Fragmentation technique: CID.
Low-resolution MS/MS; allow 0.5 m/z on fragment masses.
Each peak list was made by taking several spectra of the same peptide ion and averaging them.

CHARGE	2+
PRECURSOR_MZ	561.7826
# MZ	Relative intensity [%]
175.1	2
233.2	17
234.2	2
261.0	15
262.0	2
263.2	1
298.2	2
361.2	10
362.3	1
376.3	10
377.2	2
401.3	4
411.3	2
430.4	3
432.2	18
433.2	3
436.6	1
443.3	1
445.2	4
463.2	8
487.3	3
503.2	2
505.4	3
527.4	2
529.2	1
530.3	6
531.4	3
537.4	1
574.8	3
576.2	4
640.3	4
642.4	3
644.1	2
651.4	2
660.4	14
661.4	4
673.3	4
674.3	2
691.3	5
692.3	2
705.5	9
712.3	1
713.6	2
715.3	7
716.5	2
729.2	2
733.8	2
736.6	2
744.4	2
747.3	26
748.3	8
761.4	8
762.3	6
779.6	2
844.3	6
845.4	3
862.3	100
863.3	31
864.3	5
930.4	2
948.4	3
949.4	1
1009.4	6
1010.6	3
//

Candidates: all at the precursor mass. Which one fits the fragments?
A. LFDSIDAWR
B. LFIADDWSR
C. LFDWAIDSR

The answer is A. Matched b and y ions stand at 15 for A, 9 for B and 11 for C.

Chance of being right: 99%
Peak labels: 175.1: y1; 233.2: a2; 261.0: b2; 361.2: y2; 362.3: y2 13C; 376.3: b3; 377.2: b3 13C; 432.2: y3; 433.2: y3 13C; 445.2: b4-18; 463.2: b4; 576.2: b5; 660.4: y5; 661.4: y5 13C; 673.3: b6-18; 691.3: b6; 692.3: b6 13C; 744.4: b7-18; 747.3: y6; 748.3: y6 13C; 762.3: b7; 844.3: y7-18; 862.3: y7; 863.3: y7 13C; 948.4: b8; 949.4: b8 13C; 1009.4: y8; 1010.6: y8 13C